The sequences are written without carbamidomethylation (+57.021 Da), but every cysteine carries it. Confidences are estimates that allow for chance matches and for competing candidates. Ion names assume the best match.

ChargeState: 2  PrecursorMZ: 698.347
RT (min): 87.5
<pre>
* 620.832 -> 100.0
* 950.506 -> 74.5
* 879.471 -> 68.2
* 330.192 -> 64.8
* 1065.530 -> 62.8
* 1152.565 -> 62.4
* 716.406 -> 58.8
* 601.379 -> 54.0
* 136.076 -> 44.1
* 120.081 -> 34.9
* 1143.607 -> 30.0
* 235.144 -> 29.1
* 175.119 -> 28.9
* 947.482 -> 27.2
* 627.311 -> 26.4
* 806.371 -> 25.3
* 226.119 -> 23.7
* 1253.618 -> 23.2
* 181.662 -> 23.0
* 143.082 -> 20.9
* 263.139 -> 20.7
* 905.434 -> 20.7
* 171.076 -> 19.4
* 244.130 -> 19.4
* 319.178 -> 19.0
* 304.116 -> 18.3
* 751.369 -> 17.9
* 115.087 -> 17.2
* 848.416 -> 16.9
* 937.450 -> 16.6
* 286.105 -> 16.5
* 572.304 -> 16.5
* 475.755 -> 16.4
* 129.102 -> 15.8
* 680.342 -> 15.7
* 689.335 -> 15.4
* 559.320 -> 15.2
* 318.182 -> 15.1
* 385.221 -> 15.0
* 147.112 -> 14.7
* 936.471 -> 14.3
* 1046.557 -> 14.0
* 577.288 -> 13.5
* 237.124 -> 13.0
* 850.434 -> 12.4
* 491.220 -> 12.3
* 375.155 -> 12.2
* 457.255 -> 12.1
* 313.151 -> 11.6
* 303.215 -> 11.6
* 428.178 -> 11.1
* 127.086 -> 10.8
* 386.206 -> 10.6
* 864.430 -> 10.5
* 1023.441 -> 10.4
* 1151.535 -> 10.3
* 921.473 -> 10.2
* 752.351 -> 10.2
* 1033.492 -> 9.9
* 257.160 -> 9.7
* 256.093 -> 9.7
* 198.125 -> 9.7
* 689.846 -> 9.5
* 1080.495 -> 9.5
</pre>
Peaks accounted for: y1 +K = 147.112 | y2 +R = 303.215 | y5 +NAL = 601.379 | y6 +D = 716.406 | y7 +Y = 879.471 | y8 +A = 950.506 | y8++ = 475.755 | y9 +D = 1065.530 | y10 +S = 1152.565 | y11 +T = 1253.618 | y11++ = 627.311 | b2 +AA = 143.082 | b3 +T = 244.130 | y1-H2O = 129.102 | b3-H2O = 226.119 | b4-H2O = 313.151 | b5-H2O = 428.178 | a2 = 115.087 | internal TSD-H2O = 286.105 | internal TSD = 304.116 | internal ATSD = 375.155 | imm(Y) = 136.076
Peptide call: AATSDAYDNALRK, 99%
Elemental formula: C58H94N18O22 | Calculated monoisotopic mass: 1394.6790 Da | Explained intensity: 46% | Protein match: Thioredoxin-like reductase Rv2466c (Rv2466c, O53193) | Location: 126-138 | Stretches of unproven order: N9-L11

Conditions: Biological source: Mycobacterium tuberculosis H37Rv. The digest was prepared with trypsin. Acquisition was done on Orbitrap Eclipse.